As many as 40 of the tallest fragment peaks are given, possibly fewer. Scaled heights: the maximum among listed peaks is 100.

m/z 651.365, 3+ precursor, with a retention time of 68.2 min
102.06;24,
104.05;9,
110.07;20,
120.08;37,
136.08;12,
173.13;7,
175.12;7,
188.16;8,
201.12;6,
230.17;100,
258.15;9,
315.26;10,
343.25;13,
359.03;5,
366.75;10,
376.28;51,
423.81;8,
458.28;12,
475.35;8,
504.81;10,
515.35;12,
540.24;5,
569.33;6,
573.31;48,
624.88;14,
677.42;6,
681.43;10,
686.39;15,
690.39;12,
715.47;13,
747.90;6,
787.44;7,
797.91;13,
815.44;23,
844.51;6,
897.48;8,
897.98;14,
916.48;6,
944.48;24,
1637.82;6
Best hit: [TMT6plex]-LDDIEEFESIRK[TMT6plex] (firm)
Modifications: a TMT 6/10/11-plex tag on the N-terminus and a TMT 6/10/11-plex tag on K12
Molecular formula: C81[13C]8H144N18[15N]2O28
Explained intensity: 74%
Backbone bonds with an ion: 8 of 11
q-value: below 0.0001
Source protein: Anaphase-promoting complex subunit CDC26 (Cdc26, Q99JP4)
Protein positions: 13-24
Measured neutral mass: 1951.073 Da
Ions assigned:
102.06;24 [immonium E],
104.05;9 [unknown],
110.07;20 [unknown],
120.08;37 [immonium F],
136.08;12 [unknown],
173.13;7 [internal-SI-CO],
175.12;7 [unknown],
188.16;8 [unknown],
201.12;6 [internal-SI],
230.17;100 [whole tag],
258.15;9 [unknown],
315.26;10 [a1],
343.25;13 [b1],
359.03;5 [unknown],
366.75;10 [y4^2+],
376.28;51 [y1],
423.81;8 [unknown],
458.28;12 [b2],
475.35;8 [unknown],
504.81;10 [y6^2+],
515.35;12 [y2-NH3],
540.24;5 [unknown],
569.33;6 [y7^2+],
573.31;48 [b3],
624.88;14 [unknown],
677.42;6 [unknown],
681.43;10 [unknown],
686.39;15 [b4],
690.39;12 [y9^2+],
715.47;13 [y4-NH3],
747.90;6 [y10^2+],
787.44;7 [a5],
797.91;13 [unknown],
815.44;23 [b5],
844.51;6 [y5-NH3],
897.48;8 [unknown],
897.98;14 [unknown],
916.48;6 [a6],
944.48;24 [b6],
1637.82;6 [unknown]

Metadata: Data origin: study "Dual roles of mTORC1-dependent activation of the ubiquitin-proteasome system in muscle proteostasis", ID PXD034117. Sample origin: Mus musculus. Recorded for this sample: material: skeletal muscle. The digestion used trypsin. Mass spectrometer used: Q Exactive HF.